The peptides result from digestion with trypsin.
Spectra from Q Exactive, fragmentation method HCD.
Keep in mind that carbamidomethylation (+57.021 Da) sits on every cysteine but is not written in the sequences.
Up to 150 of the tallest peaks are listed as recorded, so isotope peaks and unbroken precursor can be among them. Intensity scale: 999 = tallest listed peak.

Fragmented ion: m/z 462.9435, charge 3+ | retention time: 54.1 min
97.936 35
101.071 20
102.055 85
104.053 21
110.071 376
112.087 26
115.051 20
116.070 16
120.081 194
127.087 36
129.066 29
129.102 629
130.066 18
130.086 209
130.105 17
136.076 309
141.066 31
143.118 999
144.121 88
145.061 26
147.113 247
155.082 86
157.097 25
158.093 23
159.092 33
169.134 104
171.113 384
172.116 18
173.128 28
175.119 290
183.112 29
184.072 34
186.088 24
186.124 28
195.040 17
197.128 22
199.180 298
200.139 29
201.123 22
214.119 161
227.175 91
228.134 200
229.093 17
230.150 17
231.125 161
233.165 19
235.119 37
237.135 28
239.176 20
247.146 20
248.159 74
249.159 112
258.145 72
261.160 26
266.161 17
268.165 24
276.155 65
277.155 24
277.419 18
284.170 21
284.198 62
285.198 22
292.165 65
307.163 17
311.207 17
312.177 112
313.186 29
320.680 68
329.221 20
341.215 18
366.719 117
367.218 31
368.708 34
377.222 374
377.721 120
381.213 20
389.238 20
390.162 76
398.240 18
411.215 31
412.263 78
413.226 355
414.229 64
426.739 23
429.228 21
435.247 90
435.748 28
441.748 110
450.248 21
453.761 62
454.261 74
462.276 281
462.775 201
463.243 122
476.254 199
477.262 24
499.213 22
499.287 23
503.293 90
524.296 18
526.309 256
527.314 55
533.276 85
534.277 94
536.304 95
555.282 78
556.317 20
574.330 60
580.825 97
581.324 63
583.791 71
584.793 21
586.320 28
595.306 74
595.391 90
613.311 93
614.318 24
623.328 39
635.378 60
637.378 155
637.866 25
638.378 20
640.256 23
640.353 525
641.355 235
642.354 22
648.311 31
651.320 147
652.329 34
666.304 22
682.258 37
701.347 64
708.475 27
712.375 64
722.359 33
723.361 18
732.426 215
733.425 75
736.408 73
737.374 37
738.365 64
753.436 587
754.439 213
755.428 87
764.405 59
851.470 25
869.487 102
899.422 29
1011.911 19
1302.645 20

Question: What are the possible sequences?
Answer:
* LLYKHPVFIEK (0.99)

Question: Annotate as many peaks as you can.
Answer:
129.102	y1-H2O+
110.071	Imm-H
136.076	Imm-Y
199.180	a2+
147.113	y1+
732.426	y6+
130.086	y1-NH3+
120.081	Imm-F
366.719	y6++
869.487	y7+
580.825	y9++
536.304	y4+
227.175	b2+
435.247	y7++
102.055	Imm-E
733.425	y6+ 13C
258.145	y2-H2O+
276.155	y2+
581.324	y9++ 13C
635.378	y5+
367.218	y6++ 13C
435.748	y7++ 13C
586.320	int PVFIE
851.470	y7-H2O+
277.155	y2+ 13C
499.287	y8++
426.739	y7-NH3++
389.238	y3+
130.066	y2-NH3++
130.105	y1-H2O+ 13C

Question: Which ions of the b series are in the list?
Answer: b2.

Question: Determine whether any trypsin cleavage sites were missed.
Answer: The number of missed sites is 1: after K4.